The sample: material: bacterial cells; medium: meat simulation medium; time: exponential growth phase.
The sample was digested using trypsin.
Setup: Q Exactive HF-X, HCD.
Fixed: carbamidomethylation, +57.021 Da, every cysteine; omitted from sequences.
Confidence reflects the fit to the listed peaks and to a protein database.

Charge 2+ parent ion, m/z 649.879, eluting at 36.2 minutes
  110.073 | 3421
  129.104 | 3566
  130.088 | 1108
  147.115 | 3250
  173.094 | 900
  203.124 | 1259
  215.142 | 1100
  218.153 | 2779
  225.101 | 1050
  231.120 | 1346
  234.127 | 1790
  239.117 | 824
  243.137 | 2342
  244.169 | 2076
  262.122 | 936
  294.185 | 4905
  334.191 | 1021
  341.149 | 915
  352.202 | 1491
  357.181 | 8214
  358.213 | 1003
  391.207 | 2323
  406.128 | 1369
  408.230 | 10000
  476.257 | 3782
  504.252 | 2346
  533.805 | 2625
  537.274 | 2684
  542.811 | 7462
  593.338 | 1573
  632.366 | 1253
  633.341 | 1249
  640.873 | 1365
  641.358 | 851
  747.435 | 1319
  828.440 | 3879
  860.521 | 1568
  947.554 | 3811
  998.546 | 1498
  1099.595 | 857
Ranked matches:
  LTHSIEVSTIAK, probability 65%
  LTHSLEVSTIAK, probability 30%
The sequence fits with Ile and with Leu.
Annotated peaks (best match):
- 110.073: H immonium
- 129.104: y1-H2O
- 130.088: y1-NH3
- 147.115: y1
- 215.142: b2
- 218.153: y2
- 334.191: b3-H2O
- 352.202: b3
- 533.805: y10-H2O++
- 542.811: y10++
- 593.338: y11++
- 640.873: parent-H2O++
- 747.435: y7
- 860.521: y8
- 947.554: y9